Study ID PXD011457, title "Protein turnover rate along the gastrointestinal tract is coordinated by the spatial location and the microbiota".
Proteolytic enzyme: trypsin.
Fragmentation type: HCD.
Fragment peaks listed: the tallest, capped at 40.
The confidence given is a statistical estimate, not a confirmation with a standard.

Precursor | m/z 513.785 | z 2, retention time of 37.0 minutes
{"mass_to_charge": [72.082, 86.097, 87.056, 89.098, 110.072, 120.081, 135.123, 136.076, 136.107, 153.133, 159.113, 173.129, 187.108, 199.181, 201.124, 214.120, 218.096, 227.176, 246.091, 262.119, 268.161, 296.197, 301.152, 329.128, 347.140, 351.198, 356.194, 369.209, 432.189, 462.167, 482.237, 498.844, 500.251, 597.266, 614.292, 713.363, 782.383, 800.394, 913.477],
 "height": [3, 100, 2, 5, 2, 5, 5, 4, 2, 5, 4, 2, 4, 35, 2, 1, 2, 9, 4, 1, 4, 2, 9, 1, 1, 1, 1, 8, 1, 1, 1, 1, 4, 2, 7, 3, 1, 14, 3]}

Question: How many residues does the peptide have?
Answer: Peptide length = 9 residues.

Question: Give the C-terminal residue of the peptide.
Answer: It is lysine (K).

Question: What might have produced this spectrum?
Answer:
* ILSVNMTDK(+6.02) (99%)

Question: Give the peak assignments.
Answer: 72.082 Imm-V; 86.097 Imm-L/I; 87.056 Imm-N; 135.123 y1-H2O; 136.107 y1-NH3; 153.133 y1; 159.113 int(SV-CO); 173.129 int(LS-CO); 187.108 int(SV); 199.181 a2; 201.124 int(LS); 214.120 int(VN); 218.096 int(NM-CO); 227.176 b2; 246.091 int(NM); 268.161 y2; 296.197 b3-H2O; 301.152 int(SVN); 329.128 int(NMT-H2O); 347.140 int(NMT); 351.198 y3-H2O; 369.209 y3; 432.189 int(SVNM); 462.167 int(NMTD); 482.237 y4-H2O; 500.251 y4; 597.266 y5-NH3; 614.292 y5; 713.363 y6; 782.383 y7-H2O; 800.394 y7; 913.477 y8

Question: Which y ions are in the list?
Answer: y1, y2, y3, y4, y5, y6, y7 and y8.

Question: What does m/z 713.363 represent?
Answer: That peak, m/z 713.363, is y6: the last 6 residues (VNMTDK), charge 1+.

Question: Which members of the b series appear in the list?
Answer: b2.

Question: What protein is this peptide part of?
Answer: Sucrase-isomaltase, intestinal (Mgam, A0A571BF69), residues 3593 to 3601.